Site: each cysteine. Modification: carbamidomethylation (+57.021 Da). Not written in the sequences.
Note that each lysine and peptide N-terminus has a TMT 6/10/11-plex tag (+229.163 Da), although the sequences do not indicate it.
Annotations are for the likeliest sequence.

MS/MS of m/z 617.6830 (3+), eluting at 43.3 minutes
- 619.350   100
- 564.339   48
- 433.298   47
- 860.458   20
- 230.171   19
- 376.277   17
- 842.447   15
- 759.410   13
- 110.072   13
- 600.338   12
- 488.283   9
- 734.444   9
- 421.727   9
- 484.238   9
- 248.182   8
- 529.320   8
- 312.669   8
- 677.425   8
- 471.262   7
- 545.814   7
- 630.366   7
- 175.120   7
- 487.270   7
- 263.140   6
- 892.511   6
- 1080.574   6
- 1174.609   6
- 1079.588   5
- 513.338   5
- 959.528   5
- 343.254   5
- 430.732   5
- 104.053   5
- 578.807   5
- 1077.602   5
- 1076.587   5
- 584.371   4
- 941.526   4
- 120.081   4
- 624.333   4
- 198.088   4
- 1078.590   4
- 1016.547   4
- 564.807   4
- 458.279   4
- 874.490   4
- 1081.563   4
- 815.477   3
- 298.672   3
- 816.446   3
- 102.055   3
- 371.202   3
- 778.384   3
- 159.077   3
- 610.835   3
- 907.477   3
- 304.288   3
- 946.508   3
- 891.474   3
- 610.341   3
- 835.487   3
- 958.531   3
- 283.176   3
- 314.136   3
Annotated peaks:
mz,ion
376.277,y1
433.298,y2
564.339,y3
677.425,y4
734.444,y5
835.487,y6
892.511,y7
458.279,b2
529.320,b3
630.366,b4
759.410,b5
860.458,b6
959.528,b7
1016.547,b8
1174.609,b10
842.447,b6-H2O
159.077,GT internal
102.055,Imm-E
104.053,Imm-M
230.171,tag ion
Sequence: DIATETVGTGIMGK
Conf.: very strong, 99%
Formula: C74[13C]8H141N17[15N]2O26S
Theoretical neutral mass: 1850.0225 Da
Intensity explained: 44%
Cleavages seen: 12 of 13
From protein: Inositol polyphosphate 5-phosphatase OCRL (Ocrl, D3ZGS3)
Position in protein: 339-352
Protein's organism: Rattus norvegicus
Order not fixed by the main ion series: D1-I2

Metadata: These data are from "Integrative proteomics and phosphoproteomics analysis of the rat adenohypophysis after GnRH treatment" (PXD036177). The sample material stems from Rattus norvegicus. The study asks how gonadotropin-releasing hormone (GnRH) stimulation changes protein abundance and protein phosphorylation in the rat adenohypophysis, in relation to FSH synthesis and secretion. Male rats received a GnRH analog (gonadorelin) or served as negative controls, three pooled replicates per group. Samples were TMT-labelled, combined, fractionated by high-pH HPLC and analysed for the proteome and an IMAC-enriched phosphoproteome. Sample conditions: material: adenohypophysis; multiplexed conditions: negative control and GnRH (gonadorelin) treated. Digestion of the proteins employed trypsin. MS instrument: Q Exactive HF | fragmentation: HCD.